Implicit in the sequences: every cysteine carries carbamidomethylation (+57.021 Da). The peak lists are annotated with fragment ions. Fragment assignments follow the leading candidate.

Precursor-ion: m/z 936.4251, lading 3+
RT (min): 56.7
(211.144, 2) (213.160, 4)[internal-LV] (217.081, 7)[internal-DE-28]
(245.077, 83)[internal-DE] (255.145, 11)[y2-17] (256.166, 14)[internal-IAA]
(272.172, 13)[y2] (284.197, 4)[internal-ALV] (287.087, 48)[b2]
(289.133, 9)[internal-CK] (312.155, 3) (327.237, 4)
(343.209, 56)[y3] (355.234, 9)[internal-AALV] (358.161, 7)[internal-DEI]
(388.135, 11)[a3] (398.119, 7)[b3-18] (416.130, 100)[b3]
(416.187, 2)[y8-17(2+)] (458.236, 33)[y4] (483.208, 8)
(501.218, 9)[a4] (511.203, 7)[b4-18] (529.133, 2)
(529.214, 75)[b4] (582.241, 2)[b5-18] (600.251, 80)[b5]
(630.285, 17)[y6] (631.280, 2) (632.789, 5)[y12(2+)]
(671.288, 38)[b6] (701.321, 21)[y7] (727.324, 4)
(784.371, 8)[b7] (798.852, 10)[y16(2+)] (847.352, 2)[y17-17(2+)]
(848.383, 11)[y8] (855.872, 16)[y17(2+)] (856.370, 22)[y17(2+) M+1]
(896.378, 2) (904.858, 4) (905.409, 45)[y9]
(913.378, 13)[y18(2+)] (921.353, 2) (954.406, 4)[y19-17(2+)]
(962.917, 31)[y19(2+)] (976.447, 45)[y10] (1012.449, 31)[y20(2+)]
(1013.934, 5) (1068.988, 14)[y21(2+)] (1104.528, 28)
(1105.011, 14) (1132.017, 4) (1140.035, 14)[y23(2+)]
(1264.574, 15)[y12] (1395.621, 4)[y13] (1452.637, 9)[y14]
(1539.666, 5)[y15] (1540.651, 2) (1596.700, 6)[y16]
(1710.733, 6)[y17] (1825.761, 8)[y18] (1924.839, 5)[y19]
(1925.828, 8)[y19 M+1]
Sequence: (ac)-EDEIAALVVDNGSGMCKAGFAGDDAPR (confidence 0.99)
Molecular formula: C116H183N33O44S2 | Calculated mass: 2806.2538 Da | Matched intensity: 92% | Measured neutral mass: 2806.253 Da | Order not shown by the fragments: E1-D2, C16-K17, G22-D23, P26-R27

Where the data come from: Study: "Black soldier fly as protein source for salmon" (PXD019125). Species of origin: Salmo salar. Conditions of this sample: material: skin mucus; time: 7 weeks of feeding. The protease used was trypsin. Fragmentation by HCD; spectra measured on Q Exactive.